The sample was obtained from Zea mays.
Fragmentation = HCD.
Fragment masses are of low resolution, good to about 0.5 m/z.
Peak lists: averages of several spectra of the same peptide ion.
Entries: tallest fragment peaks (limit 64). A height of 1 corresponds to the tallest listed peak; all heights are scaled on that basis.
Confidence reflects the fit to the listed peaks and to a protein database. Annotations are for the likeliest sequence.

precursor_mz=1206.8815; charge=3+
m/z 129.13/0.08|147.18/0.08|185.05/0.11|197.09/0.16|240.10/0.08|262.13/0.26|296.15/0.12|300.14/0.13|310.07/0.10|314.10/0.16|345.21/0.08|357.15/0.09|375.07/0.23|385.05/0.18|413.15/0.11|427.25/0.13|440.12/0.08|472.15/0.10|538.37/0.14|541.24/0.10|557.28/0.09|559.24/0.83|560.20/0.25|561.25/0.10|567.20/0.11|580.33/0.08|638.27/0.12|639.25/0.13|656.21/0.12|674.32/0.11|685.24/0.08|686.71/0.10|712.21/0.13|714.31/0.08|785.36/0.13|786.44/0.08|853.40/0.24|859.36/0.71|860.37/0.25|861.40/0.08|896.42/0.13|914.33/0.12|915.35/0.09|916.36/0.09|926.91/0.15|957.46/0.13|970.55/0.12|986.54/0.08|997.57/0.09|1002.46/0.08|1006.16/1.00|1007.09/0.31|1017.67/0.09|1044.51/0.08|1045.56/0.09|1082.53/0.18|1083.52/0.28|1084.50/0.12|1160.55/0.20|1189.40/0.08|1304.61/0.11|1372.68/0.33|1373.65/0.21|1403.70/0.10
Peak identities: 559.24 y5 | 859.36 b17^2 | 262.13 y2 | 560.20 y5 isotope | 375.07 y3 | 385.05 b4 | 1082.53 b11-18 | 314.10 b3 | 785.36 b8 | 957.46 y9 | 896.42 b9-18 | 296.15 b3-18 | 914.33 b9 | 638.27 b7-18 | 656.21 b7 | 185.05 b2 | 674.32 y6 | 567.20 b6-18 | 541.24 y5-18 | 1403.70 b14 | 472.15 b5 | 915.35 b9 isotope | 557.28 a6 | 357.15 y3-18 or a4 | 147.18 y1 | 786.44 b8 isotope | 1044.51 y10 | 580.33 y11^2 | 129.13 y1-18
Proposed peptide: PSEASLAEESVSTN[Deamidated]GQQ[Deamidated]IEQEVSGDSVPSDPSIDK - speculative, 35% or PSEASLAEESVSTN[Deamidated]GQQIEQ[Deamidated]EVSGDSVPSDPSIDK - speculative, 25% or PSEASLAEESVSTN[Deamidated]GQ[Deamidated]QIEQEVSGDSVPSDPSIDK - speculative, 25%
The site of the modification is ambiguous.